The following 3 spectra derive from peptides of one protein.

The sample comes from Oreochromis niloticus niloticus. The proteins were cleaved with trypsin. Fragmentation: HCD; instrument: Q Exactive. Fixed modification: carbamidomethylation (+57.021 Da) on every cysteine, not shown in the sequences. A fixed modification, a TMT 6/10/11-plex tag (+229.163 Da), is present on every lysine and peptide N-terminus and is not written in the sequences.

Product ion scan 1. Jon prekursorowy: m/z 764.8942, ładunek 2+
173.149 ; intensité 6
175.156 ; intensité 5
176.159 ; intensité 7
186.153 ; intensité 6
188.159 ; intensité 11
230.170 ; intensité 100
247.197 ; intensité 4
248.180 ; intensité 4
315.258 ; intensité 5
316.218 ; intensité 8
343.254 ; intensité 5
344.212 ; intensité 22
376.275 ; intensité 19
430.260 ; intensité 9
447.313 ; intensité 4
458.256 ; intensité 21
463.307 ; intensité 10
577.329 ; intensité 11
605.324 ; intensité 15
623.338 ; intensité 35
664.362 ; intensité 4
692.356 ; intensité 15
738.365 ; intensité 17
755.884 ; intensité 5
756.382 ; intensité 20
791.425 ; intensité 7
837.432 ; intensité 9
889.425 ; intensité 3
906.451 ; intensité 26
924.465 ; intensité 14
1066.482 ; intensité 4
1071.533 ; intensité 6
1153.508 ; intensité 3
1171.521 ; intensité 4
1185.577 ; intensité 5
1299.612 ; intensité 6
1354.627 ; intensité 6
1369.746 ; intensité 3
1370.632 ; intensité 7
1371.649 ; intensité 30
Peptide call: NNFSVDCSK
Chance of being right: 99%
Next best: nothing close
Fragment annotation:
173.149 ; intensité 6 ?
175.156 ; intensité 5 ?
176.159 ; intensité 7 ?
186.153 ; intensité 6 ?
188.159 ; intensité 11 ?
230.170 ; intensité 100 whole tag
247.197 ; intensité 4 ?
248.180 ; intensité 4 ?
315.258 ; intensité 5 ?
316.218 ; intensité 8 a1
343.254 ; intensité 5 ?
344.212 ; intensité 22 b1
376.275 ; intensité 19 y1
430.260 ; intensité 9 a2
447.313 ; intensité 4 ?
458.256 ; intensité 21 b2
463.307 ; intensité 10 y2
577.329 ; intensité 11 a3
605.324 ; intensité 15 b3
623.338 ; intensité 35 y3
664.362 ; intensité 4 a4
692.356 ; intensité 15 b4
738.365 ; intensité 17 y4
755.884 ; intensité 5 p-H2O++
756.382 ; intensité 20 p-NH3++
791.425 ; intensité 7 b5
837.432 ; intensité 9 y5
889.425 ; intensité 3 b6-NH3
906.451 ; intensité 26 b6
924.465 ; intensité 14 y6
1066.482 ; intensité 4 b7
1071.533 ; intensité 6 y7
1153.508 ; intensité 3 b8
1171.521 ; intensité 4 ?
1185.577 ; intensité 5 y8
1299.612 ; intensité 6 ?
1354.627 ; intensité 6 ?
1369.746 ; intensité 3 ?
1370.632 ; intensité 7 ?
1371.649 ; intensité 30 ?

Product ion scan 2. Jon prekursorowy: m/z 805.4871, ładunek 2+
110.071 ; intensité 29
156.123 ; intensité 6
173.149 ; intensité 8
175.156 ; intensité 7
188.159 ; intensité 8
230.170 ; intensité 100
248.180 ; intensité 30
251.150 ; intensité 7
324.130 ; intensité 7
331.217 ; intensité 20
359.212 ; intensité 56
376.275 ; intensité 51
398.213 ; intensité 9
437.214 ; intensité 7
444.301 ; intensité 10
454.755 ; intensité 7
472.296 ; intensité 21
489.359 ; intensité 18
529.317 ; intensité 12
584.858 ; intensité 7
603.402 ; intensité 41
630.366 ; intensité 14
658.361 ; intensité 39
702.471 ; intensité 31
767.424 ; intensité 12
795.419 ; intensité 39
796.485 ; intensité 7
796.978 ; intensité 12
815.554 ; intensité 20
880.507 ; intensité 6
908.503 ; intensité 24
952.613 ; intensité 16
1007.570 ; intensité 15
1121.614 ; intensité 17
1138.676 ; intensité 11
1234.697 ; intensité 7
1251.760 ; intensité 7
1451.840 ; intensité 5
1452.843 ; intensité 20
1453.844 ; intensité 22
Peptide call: EIGEHLVNIK
Chance of being right: 99%
Next best: nothing close
Fragment annotation:
110.071 ; intensité 29 H immonium
156.123 ; intensité 6 ?
173.149 ; intensité 8 ?
175.156 ; intensité 7 ?
188.159 ; intensité 8 ?
230.170 ; intensité 100 whole tag
248.180 ; intensité 30 ?
251.150 ; intensité 7 HL internal
324.130 ; intensité 7 GEH internal
331.217 ; intensité 20 a1
359.212 ; intensité 56 b1
376.275 ; intensité 51 y1
398.213 ; intensité 9 b5++
437.214 ; intensité 7 IGEH internal
444.301 ; intensité 10 a2
454.755 ; intensité 7 b6++
472.296 ; intensité 21 b2
489.359 ; intensité 18 y2
529.317 ; intensité 12 b3
584.858 ; intensité 7 ?
603.402 ; intensité 41 y3
630.366 ; intensité 14 a4
658.361 ; intensité 39 b4
702.471 ; intensité 31 y4
767.424 ; intensité 12 a5
795.419 ; intensité 39 b5
796.485 ; intensité 7 p-H2O++
796.978 ; intensité 12 p-NH3++
815.554 ; intensité 20 y5
880.507 ; intensité 6 a6
908.503 ; intensité 24 b6
952.613 ; intensité 16 y6
1007.570 ; intensité 15 b7
1121.614 ; intensité 17 b8
1138.676 ; intensité 11 y8
1234.697 ; intensité 7 b9
1251.760 ; intensité 7 y9
1451.840 ; intensité 5 ?
1452.843 ; intensité 20 ?
1453.844 ; intensité 22 ?

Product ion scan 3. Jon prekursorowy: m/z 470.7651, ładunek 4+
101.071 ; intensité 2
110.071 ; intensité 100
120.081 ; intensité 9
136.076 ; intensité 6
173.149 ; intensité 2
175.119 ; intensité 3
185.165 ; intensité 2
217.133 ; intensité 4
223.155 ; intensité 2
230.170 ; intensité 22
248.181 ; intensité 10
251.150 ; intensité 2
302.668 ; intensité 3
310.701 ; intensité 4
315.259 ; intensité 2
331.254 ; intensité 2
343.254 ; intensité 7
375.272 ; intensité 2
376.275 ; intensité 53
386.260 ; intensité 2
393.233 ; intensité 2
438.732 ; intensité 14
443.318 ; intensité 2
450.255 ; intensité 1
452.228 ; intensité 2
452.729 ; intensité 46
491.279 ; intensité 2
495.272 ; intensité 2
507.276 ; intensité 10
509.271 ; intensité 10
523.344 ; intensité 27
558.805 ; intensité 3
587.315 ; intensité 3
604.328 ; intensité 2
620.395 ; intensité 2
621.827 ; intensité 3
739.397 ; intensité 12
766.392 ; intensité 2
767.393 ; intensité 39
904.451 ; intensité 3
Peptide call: YGGPYHIVGSPFK
Chance of being right: 99%
Next best: nothing close
Fragment annotation:
101.071 ; intensité 2 ?
110.071 ; intensité 100 H immonium
120.081 ; intensité 9 F immonium
136.076 ; intensité 6 Y immonium
173.149 ; intensité 2 ?
175.119 ; intensité 3 ?
185.165 ; intensité 2 ?
217.133 ; intensité 4 ?
223.155 ; intensité 2 HI-CO internal
230.170 ; intensité 22 whole tag
248.181 ; intensité 10 ?
251.150 ; intensité 2 HI internal
302.668 ; intensité 3 ?
310.701 ; intensité 4 y3++
315.259 ; intensité 2 ?
331.254 ; intensité 2 ?
343.254 ; intensité 7 ?
375.272 ; intensité 2 ?
376.275 ; intensité 53 y1
386.260 ; intensité 2 ?
393.233 ; intensité 2 b1
438.732 ; intensité 14 ?
443.318 ; intensité 2 ?
450.255 ; intensité 1 b2
452.228 ; intensité 2 ?
452.729 ; intensité 46 b6++
491.279 ; intensité 2 ?
495.272 ; intensité 2 ?
507.276 ; intensité 10 b3
509.271 ; intensité 10 b7++
523.344 ; intensité 27 y2
558.805 ; intensité 3 b8++
587.315 ; intensité 3 b9++
604.328 ; intensité 2 b4
620.395 ; intensité 2 y3
621.827 ; intensité 3 b10-H2O++
739.397 ; intensité 12 a5
766.392 ; intensité 2 ?
767.393 ; intensité 39 b5
904.451 ; intensité 3 b6

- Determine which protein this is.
  Filamin A (flna, I3KN85).